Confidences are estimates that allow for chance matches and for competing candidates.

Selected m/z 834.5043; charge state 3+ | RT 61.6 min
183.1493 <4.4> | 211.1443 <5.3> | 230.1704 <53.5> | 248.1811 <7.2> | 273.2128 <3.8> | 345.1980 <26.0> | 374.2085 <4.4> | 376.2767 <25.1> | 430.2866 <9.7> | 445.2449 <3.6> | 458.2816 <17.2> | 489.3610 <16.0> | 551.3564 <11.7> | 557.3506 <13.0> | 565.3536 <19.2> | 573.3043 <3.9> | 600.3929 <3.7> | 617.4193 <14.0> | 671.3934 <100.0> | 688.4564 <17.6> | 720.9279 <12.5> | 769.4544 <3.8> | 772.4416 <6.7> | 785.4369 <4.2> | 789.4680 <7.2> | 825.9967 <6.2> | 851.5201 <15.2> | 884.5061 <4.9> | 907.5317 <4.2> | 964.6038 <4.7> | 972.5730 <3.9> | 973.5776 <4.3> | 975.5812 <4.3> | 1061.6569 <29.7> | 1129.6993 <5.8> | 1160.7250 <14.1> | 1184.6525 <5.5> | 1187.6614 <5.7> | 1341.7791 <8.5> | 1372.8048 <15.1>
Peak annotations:
mz,ion
183.1493,int(PL-CO)
211.1443,int(PL)
230.1704,intact tag
345.1980,b1
374.2085,int(PLY)
376.2767,y1
430.2866,a2
445.2449,int(PLYA)
458.2816,b2
489.3610,y2
557.3506,b3
565.3536,b6++
573.3043,int(PLYAQ)
600.3929,y3-NH3
617.4193,y3
671.3934,b4
688.4564,y4
720.9279,b9++
769.4544,b10++
772.4416,b5
825.9967,b11++
851.5201,y5
907.5317,b12++
964.6038,y6
1061.6569,y7
1129.6993,b6
1160.7250,y8
1341.7791,b8
1372.8048,y10
Peptide call: [TMT6plex]-DIVNTK[TMT6plex]PDVPLYAQLK[TMT6plex]
Posterior probability: 99%
Close rivals: none close
Modified residues: a TMT 6/10/11-plex tag on the N-terminus, a TMT 6/10/11-plex tag on K6 and a TMT 6/10/11-plex tag on K16; Monoisotopic mass: 2500.4873 Da; Precursor error: +1.5 ppm; Bonds covered: 14 of 15; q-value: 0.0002

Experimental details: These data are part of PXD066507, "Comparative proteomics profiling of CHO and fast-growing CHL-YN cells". The sample was prepared from Cricetulus griseus. Sample details: tmt channels: CHO-K1-IgG cells, CHL-YN-IgG cells, lung tissue (triplicates); fraction: 12. For digestion, trypsin was used. The spectra come from Orbitrap Fusion Lumos, and fragmentation was by HCD.